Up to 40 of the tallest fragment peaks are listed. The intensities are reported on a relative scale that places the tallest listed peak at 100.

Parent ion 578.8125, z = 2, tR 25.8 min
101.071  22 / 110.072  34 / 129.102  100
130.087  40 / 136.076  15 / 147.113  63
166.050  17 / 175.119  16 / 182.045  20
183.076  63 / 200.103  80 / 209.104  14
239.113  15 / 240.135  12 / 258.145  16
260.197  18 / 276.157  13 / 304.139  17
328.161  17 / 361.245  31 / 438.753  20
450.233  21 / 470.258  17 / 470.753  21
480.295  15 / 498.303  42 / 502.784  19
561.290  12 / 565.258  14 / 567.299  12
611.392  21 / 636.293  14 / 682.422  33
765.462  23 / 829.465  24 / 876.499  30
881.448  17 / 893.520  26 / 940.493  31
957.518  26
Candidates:
#1 AQQM[Oxidation]ALHTLK | very high, 99%
PTMs: oxidation on M4
Monoisotopic mass: 1155.6070 Da
Matched intensity: 72%
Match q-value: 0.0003
Fragment assignments: 129.102 y1-H2O, 200.103 b2, 183.076 b2-NH3, 147.113 y1, 498.303 y4, 130.087 y1-NH3, 110.072 imm(H), 682.422 y6, 940.493 y8-NH3, 361.245 y3, 893.520 y8-CH4SO, 957.518 y8, 829.465 y7, 765.462 y7-CH4SO, 101.071 imm(Q), 470.753 y8-NH3^2+, 611.392 y5, 260.197 y2, 470.258 y8-H2O^2+, 328.161 b3, 480.295 y4-H2O, 239.113 int(HT)

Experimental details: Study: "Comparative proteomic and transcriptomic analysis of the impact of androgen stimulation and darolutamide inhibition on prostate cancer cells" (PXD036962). This one is from Homo sapiens. Sample conditions: strain: VCaP; material: prostate cancer cell line. The digestion used trypsin. For these measurements the instrument was Q Exactive Plus and fragmentation was done by HCD.